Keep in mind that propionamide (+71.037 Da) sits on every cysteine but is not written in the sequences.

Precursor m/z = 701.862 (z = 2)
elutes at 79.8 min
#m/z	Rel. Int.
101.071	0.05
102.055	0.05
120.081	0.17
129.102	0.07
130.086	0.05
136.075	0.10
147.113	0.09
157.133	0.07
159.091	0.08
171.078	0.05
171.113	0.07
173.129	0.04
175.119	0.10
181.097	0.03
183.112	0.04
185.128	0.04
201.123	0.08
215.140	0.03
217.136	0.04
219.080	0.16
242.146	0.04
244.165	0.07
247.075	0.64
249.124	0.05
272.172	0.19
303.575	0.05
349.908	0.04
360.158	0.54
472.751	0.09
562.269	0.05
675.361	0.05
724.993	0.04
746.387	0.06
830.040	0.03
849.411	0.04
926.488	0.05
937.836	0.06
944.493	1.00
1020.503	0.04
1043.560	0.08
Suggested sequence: DMLVPTAIWSGGR
ID confidence: 0.99
PTMs: none | Molecular formula: C62H99N17O18S | Explained intensity: 65% | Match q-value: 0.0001 | Protein: Lipase (LIPA, A6H713) | Measured neutral mass: 1401.709 Da
Assigned peaks: y9 (944.493); b2 (247.075); b3 (360.158); a2 (219.080); y1 (175.119); y9++ (472.751); y10 (1043.560); imm. W (159.091); internal AI-CO (157.133); y7 (746.387); y5 (562.269); y6 (675.361); y9-H2O (926.488); internal AI (185.128)

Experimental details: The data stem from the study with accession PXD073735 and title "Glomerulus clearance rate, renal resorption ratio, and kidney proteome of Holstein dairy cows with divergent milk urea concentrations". The biological source of the sample is Bos taurus. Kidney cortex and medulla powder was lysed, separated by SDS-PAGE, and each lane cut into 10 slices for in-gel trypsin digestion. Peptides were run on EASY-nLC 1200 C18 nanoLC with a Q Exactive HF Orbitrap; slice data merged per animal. Experimental condition: strain: German Holstein; material: kidney cortex and medulla; medium: total mixed ration, 15% crude protein. Digestion of the proteins employed trypsin. The data come from Q Exactive HF.